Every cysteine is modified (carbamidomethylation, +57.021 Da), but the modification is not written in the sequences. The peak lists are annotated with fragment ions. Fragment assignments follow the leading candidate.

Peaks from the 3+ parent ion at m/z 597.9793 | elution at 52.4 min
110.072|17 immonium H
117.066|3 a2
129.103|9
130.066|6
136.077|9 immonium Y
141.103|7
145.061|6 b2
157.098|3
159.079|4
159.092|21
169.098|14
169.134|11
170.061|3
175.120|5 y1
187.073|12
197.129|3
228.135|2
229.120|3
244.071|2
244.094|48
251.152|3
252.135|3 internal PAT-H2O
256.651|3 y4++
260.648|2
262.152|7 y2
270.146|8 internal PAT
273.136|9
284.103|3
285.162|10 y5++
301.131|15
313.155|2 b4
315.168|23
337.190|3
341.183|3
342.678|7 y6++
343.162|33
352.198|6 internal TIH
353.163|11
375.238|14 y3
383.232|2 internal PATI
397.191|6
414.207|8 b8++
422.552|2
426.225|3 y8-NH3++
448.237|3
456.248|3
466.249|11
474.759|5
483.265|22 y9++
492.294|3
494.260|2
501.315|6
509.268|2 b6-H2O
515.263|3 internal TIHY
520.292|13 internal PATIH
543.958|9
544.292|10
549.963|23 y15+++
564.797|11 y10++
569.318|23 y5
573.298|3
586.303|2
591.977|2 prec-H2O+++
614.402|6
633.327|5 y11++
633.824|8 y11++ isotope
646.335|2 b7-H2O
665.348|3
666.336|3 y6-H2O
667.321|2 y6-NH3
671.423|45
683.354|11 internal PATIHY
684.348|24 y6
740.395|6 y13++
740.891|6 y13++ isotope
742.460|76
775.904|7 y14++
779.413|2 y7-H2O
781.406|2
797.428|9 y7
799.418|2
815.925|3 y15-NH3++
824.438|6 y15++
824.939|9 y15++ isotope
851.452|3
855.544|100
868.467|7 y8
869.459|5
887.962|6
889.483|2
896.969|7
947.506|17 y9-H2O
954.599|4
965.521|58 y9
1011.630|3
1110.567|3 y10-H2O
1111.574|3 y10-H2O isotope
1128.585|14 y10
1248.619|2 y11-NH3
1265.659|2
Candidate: GSPATIHYPALDGHLSR
Reliability: almost certain
PTMs: none
Chemical formula: C79H122N24O24
Precursor error: +5.4 ppm
Protein match: Synaptobrevin homolog YKT6 (YKT6, O15498)
Location: 113-129
Organism: Homo sapiens

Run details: Taxonomy: Homo sapiens. Fragmentation method: HCD.